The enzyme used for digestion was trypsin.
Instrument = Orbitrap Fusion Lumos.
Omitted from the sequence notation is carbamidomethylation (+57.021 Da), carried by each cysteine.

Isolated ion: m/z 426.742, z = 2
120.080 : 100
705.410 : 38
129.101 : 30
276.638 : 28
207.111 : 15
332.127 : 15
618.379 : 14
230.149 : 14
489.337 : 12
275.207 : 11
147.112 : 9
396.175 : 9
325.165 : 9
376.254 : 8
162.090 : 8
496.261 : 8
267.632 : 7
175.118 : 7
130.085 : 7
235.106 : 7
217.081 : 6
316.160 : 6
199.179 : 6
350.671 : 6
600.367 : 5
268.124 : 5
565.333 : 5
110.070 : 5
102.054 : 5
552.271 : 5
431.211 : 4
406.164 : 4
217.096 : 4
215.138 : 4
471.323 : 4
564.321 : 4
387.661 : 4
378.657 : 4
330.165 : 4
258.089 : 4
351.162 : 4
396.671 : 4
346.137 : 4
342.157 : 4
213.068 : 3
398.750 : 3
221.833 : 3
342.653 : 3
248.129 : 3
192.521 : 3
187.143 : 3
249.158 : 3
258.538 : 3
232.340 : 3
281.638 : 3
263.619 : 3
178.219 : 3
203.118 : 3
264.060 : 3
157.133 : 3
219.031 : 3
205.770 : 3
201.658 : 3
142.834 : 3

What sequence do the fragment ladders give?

The neutral mass calculated from the precursor m/z 426.742 and charge 2+ is 851.469 Da.

The y-ion series, read from the C-terminus, with a start of 19.018 (water plus a proton):
y1 147.112: +128.094 = K
y2 275.207: +128.095 = K
y3 376.254: +101.047 = T
y4 489.337: +113.083 = L/I
y5 618.379: +129.042 = E
y6 705.410: +87.031 = S
Taking the last y ion from MH+ leaves 147.07 = F

With a calculated mass of 851.475 Da, FSELTKK is the matched peptide. The ladders do not distinguish L from I.

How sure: confident, 99%
Fragment ions: imm F (120.080) | y6 (705.410) | y1-H2O (129.101) | a2 (207.111) | y5 (618.379) | internal TK (230.149) | y4 (489.337) | y2 (275.207) | y1 (147.112) | y3 (376.254) | y1-NH3 (130.085) | b2 (235.106) | internal SE (217.081) | y5-H2O (600.367) | imm E (102.054) | internal SELT (431.211) | b2-H2O (217.096) | internal LT (215.138) | y4-H2O (471.323) | internal SEL (330.165) | b3-H2O (346.137) | internal LT-CO (187.143)